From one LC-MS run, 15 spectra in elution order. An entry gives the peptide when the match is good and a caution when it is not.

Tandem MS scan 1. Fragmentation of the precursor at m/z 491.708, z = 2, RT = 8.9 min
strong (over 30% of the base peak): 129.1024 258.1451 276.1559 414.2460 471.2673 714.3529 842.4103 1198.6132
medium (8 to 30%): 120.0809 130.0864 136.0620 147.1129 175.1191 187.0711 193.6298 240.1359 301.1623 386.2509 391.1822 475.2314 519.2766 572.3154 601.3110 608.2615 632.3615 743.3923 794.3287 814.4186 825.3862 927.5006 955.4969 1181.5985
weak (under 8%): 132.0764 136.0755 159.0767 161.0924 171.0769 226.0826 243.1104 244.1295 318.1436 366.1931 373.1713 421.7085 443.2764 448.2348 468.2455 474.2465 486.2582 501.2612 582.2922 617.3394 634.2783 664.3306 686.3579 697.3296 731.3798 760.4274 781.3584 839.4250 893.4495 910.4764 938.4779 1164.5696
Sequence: TSGQ(deam)C(cam)LC(cam)R - 70%
Observed mass: 981.401 Da
Explained peaks:
794.3287	y_6
175.1191	y_1
608.2615	y_4
161.0924	a_2
171.0769	b_2-H2O
448.2348	y_3

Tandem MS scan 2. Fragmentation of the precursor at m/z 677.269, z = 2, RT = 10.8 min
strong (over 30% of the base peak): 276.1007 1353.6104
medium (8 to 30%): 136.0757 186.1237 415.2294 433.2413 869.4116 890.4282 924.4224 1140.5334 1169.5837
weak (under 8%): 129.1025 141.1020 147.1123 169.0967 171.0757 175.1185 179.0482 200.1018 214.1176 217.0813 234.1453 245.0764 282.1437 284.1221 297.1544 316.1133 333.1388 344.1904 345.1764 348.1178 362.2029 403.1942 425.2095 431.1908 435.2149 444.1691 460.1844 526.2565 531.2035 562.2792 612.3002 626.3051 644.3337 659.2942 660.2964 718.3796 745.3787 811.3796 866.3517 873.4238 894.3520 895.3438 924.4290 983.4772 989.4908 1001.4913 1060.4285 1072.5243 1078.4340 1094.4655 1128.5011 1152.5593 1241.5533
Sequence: HQGPC(cam)DQAPSPC(cam) - 65%
Observed mass: 1352.523 Da
Explained peaks:
276.1007	y_2
894.3520	b_8
1078.4340	b_10
179.0482	y_1
531.2035	b_10-NH3++
1060.4285	b_10-H2O
866.3517	a_8
460.1844	y_4

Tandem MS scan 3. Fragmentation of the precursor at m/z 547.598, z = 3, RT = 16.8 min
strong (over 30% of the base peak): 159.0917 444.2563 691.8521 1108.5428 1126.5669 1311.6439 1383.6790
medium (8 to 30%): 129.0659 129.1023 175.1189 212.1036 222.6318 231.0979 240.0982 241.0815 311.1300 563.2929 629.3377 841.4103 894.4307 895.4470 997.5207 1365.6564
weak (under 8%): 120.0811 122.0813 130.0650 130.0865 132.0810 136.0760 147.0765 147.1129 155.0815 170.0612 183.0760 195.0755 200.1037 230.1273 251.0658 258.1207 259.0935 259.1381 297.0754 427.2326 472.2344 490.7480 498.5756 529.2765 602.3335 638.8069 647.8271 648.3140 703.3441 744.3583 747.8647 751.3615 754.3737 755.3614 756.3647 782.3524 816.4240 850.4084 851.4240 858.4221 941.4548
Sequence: EQ(deam)AWQRPDGQPATR - 90%
PTMs: deamidation on Q2
Observed mass: 1639.772 Da
Explained peaks:
1311.6439	y_11
444.2563	y_4
691.8521	y_12++
159.0917	imm(W)
1108.5428	y_10-NH3
563.2929	y_10++
997.5207	y_9
841.4103	y_8
629.3377	y_6
175.1189	y_1
222.6318	y_4++
1365.6564	y_12-NH3
231.0979	a_2
241.0815	b_2-H2O
747.8647	y_13-NH3++
259.0935	b_2
756.3647	y_13++
427.2326	y_4-NH3
744.3583	y_7
259.1381	y_2-NH3
490.7480	y_9-NH3++
782.3524	b_6-H2O
647.8271	y_11-NH3++

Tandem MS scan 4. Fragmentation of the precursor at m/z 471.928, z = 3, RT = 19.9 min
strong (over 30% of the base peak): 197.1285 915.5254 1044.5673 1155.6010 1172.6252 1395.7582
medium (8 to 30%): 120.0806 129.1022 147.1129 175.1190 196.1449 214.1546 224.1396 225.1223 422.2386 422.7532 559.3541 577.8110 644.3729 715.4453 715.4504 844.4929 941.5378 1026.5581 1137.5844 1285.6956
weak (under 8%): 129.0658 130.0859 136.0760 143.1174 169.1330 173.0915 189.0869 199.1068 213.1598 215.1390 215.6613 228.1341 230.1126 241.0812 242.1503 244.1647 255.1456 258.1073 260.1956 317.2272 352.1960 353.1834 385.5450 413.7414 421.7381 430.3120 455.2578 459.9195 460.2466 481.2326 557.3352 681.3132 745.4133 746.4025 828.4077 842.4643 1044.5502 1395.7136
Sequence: QLQEAEKELK(ac)R - 50%; alternatively QLQEAEK(ac)ELKR - 40%
Too few site-determining ions to place the modification firmly.
Observed mass: 1412.762 Da
Explained peaks, assuming the first:
1155.6010	y_9-NH3
915.5254	y_7
1044.5673	y_8
1172.6252	y_9
175.1190	y_1
1026.5581	y_8-H2O
715.4453	y_5
577.8110	y_9-H2O++
214.1546	a_2
844.4929	y_6
225.1223	b_2-NH3
224.1396	b_2-H2O
242.1503	b_2
353.1834	b_3-NH3
143.1174	imm(K(ac))
258.1073	internal-QE
413.7414	y_6-H2O++
681.3132	b_6-H2O
230.1126	internal-QE-CO
352.1960	b_3-H2O

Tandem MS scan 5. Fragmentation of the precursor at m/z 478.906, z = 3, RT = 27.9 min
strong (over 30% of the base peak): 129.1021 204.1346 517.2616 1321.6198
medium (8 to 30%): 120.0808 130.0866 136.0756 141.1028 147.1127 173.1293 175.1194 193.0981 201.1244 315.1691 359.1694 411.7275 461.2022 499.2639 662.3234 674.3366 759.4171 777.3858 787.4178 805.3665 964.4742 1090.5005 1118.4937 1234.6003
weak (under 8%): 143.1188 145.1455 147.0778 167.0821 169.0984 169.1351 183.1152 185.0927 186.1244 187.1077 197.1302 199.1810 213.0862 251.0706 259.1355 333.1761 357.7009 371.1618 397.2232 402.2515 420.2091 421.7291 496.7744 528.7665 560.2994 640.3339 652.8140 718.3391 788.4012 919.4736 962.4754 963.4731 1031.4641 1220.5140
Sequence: ISN(deam)RPAFMPSEGK - 80%
Observed mass: 1433.696 Da
Explained peaks:
1321.6198	y_12
517.2616	y_5
129.1021	y_1-H2O
204.1346	y_2
147.1127	y_1
120.0808	imm(F)
1234.6003	y_11
173.1293	a_2
315.1691	y_3-H2O
787.4178	b_7
759.4171	a_7
201.1244	b_2
359.1694	internal-SN(deam)R
130.0866	y_1-NH3
141.1028	internal-PA-CO
420.2091	y_4
640.3339	b_6
259.1355	y_5++
169.0984	internal-PA
185.0927	internal-PS
963.4731	y_9
167.0821	internal-PS-H2O
187.1077	y_2-NH3
333.1761	y_3
186.1244	y_2-H2O
183.1152	b_2-H2O

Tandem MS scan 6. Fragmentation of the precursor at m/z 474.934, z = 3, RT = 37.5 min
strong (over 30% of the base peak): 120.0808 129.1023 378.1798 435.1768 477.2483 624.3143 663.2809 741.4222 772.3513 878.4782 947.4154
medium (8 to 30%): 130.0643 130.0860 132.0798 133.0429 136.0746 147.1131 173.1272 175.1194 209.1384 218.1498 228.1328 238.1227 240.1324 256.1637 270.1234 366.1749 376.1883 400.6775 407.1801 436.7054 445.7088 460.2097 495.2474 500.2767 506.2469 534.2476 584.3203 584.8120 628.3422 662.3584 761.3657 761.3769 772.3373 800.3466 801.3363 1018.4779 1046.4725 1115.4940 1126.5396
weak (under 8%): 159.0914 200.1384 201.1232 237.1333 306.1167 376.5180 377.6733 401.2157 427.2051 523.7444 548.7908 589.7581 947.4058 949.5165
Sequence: VK(fo)AFAHLQVPER - 90%
PTMs: formylation on K2
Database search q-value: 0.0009
Observed mass: 1421.780 Da
Explained peaks:
120.0808	imm(F)
741.4222	y_6
878.4782	y_7
628.3422	y_5
175.1194	y_1
584.3203	y_10++
662.3584	y_11++
256.1637	b_2
500.2767	y_4
548.7908	y_9++
427.2051	internal-AFAH
401.2157	y_3
949.5165	y_8

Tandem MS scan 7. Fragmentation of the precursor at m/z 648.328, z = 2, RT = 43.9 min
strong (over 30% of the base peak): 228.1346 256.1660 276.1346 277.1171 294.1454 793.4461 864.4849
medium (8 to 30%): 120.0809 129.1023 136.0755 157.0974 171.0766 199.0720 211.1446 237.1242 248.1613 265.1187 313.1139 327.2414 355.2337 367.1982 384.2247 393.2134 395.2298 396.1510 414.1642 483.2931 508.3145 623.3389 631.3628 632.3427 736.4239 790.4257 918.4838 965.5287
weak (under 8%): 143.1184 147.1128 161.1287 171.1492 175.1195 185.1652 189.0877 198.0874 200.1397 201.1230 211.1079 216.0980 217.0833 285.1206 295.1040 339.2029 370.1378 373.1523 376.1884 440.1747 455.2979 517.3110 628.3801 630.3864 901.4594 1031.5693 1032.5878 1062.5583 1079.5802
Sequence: no peptide assigned
Observed mass: 1294.641 Da

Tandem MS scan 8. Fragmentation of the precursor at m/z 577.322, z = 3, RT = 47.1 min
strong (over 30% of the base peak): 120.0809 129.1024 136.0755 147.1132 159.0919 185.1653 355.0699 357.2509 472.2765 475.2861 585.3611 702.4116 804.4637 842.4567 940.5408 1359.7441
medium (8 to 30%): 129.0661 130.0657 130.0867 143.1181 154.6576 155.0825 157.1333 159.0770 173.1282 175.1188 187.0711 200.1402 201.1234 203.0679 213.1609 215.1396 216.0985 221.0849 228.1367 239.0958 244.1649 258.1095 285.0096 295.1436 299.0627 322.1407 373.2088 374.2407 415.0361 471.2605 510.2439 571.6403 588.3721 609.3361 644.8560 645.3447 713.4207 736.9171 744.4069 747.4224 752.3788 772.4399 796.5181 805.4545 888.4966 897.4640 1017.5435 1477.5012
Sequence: TK(me)EVIQEWNLTNIK - 85%
PTMs: methylation on K2
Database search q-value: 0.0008
Observed mass: 1728.944 Da
Explained peaks:
159.0919	imm(W)
702.4116	y_6
472.2765	b_4
842.4567	b_7
585.3611	b_5
129.1024	y_1-H2O
147.1132	y_1
475.2861	y_4
588.3721	y_5
713.4207	b_6
373.2088	b_3
130.0867	y_1-NH3
888.4966	y_7
571.6403	p-NH3+++
374.2407	y_3
1017.5435	y_8
244.1649	b_2

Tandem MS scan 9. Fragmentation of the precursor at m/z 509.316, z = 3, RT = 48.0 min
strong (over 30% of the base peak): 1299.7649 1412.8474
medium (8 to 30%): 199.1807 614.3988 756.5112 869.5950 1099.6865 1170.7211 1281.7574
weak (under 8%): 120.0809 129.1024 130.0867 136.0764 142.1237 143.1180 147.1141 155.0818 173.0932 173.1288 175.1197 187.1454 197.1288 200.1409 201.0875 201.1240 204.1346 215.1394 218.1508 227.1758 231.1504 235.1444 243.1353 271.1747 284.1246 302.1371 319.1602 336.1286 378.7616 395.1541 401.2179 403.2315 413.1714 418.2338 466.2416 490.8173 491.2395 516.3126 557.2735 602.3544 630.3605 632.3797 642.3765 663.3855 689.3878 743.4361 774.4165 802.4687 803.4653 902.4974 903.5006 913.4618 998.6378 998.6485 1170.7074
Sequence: LLEATELKGIK(ac)LR - 50%; alternatively LLEATELK(ac)GIKLR - 40%
Too few site-determining ions to place the modification firmly.
Observed mass: 1524.926 Da
Explained peaks, assuming the first:
1299.7649	y_11
1412.8474	y_12
1170.7211	y_10
199.1807	a_2
1281.7574	y_11-H2O
869.5950	y_7
1099.6865	y_9
756.5112	y_6
227.1758	b_2
143.1180	imm(K(ac))
175.1197	y_1
215.1394	internal-LE-CO
998.6378	y_8
243.1353	internal-LE
173.0932	internal-AT
284.1246	internal-EAT-H2O
302.1371	internal-EAT
201.0875	internal-EA
155.0818	internal-AT-H2O
490.8173	y_8-H2O++
271.1747	y_2-NH3
378.7616	y_6++

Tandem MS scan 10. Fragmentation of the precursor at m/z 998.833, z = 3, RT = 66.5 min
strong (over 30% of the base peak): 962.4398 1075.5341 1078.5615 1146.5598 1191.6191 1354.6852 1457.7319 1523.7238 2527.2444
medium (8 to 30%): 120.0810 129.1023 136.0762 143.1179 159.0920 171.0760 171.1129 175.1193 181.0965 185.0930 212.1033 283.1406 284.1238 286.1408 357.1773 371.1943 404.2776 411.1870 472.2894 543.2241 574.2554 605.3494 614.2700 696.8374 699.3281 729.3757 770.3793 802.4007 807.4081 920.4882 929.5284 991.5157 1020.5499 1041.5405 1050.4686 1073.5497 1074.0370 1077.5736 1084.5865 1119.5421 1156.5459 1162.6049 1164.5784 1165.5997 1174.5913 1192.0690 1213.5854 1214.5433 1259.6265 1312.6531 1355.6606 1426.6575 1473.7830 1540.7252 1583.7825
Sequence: VADALT(-h2o)NAVAHVDDM(ox)PNALSALSDLHAHK - 25%; alternatively VADALTNAVAHVD(-h2o)DM(ox)PNALSALSDLHAHK - 10%
Too few site-determining ions to place the modification firmly.
Observed mass: 2993.477 Da
Explained peaks, assuming the first:
1078.5615	y_10
1473.7830	y_14
991.5157	y_9
1164.5784	y_22++
807.4081	y_7
171.1129	b_2
802.4007	y_15-NH3++
129.1023	y_1-H2O
143.1179	a_2
286.1408	b_3
605.3494	y_5
1259.6265	b_13
920.4882	y_8
357.1773	b_4

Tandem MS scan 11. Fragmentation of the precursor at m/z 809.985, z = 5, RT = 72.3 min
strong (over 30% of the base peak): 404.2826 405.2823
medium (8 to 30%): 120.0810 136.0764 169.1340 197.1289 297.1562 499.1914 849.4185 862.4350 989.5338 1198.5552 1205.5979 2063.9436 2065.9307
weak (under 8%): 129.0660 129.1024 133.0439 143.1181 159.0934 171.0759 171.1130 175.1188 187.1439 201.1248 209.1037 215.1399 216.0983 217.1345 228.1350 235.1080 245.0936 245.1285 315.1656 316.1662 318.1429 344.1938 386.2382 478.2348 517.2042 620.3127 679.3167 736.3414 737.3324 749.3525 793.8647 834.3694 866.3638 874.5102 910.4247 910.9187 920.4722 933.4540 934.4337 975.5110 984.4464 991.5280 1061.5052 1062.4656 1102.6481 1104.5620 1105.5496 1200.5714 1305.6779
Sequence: AHNQDLGLAGSC(cam)LPVFSTLPFAYC(cam)N(deam)IHQVC(cam)HYAQR - 60%; alternatively AHNQDLGLAGSC(cam)LPVFSTLPFAYC(cam)NIHQVC(cam)HYAQR with an M+1 precursor - 5%
Deamidation and a 13C precursor both add about 1 Da.
Observed mass: 4044.889 Da
Explained peaks, assuming the first:
120.0810	imm(F)
1198.5552	y_9
849.4185	b_8
136.0764	imm(Y)
834.3694	y_6
216.0983	internal-AGS
1104.5620	b_21-H2O++
910.9187	y_14++
133.0439	imm(C(cam))
175.1188	y_1
736.3414	b_7
316.1662	internal-PFA
933.4540	y_7
209.1037	b_2
984.4464	y_15++
1061.5052	y_8
679.3167	b_6
920.4722	b_9
793.8647	y_12++

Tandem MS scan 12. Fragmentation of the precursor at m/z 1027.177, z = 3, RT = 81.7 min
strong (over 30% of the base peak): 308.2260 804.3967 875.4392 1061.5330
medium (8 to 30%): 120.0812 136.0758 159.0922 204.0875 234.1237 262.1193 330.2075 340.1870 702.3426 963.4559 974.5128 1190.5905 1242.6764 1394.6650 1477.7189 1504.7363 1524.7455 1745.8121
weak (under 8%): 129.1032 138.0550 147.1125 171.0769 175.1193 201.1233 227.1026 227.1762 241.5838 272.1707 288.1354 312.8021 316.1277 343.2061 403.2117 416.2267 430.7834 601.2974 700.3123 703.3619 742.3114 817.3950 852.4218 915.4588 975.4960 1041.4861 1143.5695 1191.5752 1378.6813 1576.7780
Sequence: (cam)-GFPEISFQPSSAVVVTWESVAPYQGPSR - 35%
Observed mass: 3078.509 Da
Explained peaks:
804.3967	y_7
875.4392	y_8
1061.5330	y_10
963.4559	b_8
120.0812	imm(F)
159.0922	imm(W)
1190.5905	y_11
340.1870	internal-PEI
234.1237	a_2
136.0758	imm(Y)
974.5128	y_9
702.3426	internal-PEISFQ
262.1193	b_2
1477.7189	y_13
1576.7780	y_14
201.1233	internal-IS
175.1193	y_1
288.1354	internal-TW
817.3950	b_7-H2O
416.2267	y_4
227.1026	internal-PE
601.2974	b_5
316.1277	internal-WE

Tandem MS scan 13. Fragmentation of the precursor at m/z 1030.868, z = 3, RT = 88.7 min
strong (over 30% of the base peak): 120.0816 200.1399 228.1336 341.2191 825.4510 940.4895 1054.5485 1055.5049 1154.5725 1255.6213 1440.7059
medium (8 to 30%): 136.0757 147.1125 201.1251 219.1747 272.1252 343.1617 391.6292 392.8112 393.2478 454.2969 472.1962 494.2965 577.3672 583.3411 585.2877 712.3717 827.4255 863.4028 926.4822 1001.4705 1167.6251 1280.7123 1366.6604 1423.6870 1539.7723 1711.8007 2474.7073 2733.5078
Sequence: NIILEEGK(fo)EILVGDVGQTVDDPYATFVK - 90%
PTMs: formylation on K8
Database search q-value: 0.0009
Observed mass: 3089.582 Da
Explained peaks:
825.4510	y_7
1055.5049	y_9
1255.6213	y_11
940.4895	y_8
200.1399	a_2
1440.7059	y_13
1054.5485	b_9
228.1336	b_2
341.2191	b_3
120.0816	imm(F)
1154.5725	y_10
1167.6251	b_10
1711.8007	y_16
393.2478	y_3
494.2965	y_4
136.0757	imm(Y)
272.1252	internal-VGD
454.2969	b_4
1423.6870	y_13-NH3
147.1125	y_1
1280.7123	b_11
201.1251	internal-TV
1366.6604	y_12-NH3
583.3411	b_5
1539.7723	y_14
343.1617	internal-EGK(fo)

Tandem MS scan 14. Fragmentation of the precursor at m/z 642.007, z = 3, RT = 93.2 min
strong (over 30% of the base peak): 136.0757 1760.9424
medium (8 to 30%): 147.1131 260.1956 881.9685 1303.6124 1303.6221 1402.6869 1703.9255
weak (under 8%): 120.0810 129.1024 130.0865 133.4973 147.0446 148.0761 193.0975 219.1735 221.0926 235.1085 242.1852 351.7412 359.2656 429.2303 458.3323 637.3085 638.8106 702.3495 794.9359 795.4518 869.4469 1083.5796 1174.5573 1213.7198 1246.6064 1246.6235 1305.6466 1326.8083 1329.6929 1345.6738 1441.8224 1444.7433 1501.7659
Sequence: YGN(deam)FDILRDELEVVLK - 40%
Observed mass: 1922.999 Da
Explained peaks:
136.0757	imm(Y)
1760.9424	y_15
147.1131	y_1
1703.9255	y_14
260.1956	y_2
221.0926	b_2
1441.8224	y_12
794.9359	y_13++
129.1024	y_1-H2O
1326.8083	y_11
193.0975	a_2
120.0810	imm(F)
130.0865	y_1-NH3
1213.7198	y_10
359.2656	y_3
458.3323	y_4
242.1852	y_2-H2O

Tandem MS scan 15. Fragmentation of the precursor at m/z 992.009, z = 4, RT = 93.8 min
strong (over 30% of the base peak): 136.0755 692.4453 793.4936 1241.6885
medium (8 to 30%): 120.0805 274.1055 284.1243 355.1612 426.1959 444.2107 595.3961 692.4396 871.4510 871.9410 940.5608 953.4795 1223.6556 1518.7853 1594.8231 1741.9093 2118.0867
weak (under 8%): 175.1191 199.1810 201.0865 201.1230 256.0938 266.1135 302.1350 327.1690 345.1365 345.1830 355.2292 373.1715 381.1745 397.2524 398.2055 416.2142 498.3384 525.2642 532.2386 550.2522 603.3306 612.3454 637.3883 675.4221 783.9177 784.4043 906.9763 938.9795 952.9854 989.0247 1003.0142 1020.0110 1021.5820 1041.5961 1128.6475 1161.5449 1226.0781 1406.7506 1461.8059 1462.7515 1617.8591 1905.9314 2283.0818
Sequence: GDTVAPGAEGLLNLRPDDFVFYVGGYP(ox)STFTPPPLLR - 40%
Observed mass: 3964.007 Da
Explained peaks:
1241.6885	y_11
692.4453	y_6
793.4936	y_7
136.0755	imm(Y)
940.5608	y_8
355.1612	b_4-H2O
120.0805	imm(F)
595.3961	y_5
274.1055	b_3
426.1959	b_5-H2O
444.2107	b_5
1518.7853	y_14
284.1243	internal-P(ox)ST-H2O
1128.6475	y_10
416.2142	a_5
256.0938	b_3-H2O
373.1715	b_4
302.1350	internal-P(ox)ST
175.1191	y_1
550.2522	internal-P(ox)STFT
612.3454	y_11-H2O++
201.1230	internal-TV
525.2642	internal-PGAEGL
1617.8591	y_15
498.3384	y_4
1041.5961	y_9
201.0865	internal-AE
397.2524	y_7++
675.4221	y_6-NH3

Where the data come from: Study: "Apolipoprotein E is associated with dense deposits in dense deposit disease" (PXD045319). Organism(s): Homo sapiens. The study compares the glomerular proteome of two forms of C3 glomerulopathy, dense deposit disease and C3 glomerulonephritis, to explain why deposits appear dense only in dense deposit disease. Glomeruli were laser-microdissected from kidney biopsies of patient cases and controls and analysed by label-free LC-MS/MS. Sample conditions: material: laser-microdissected glomeruli (FFPE kidney biopsy). Proteolysis: trypsin.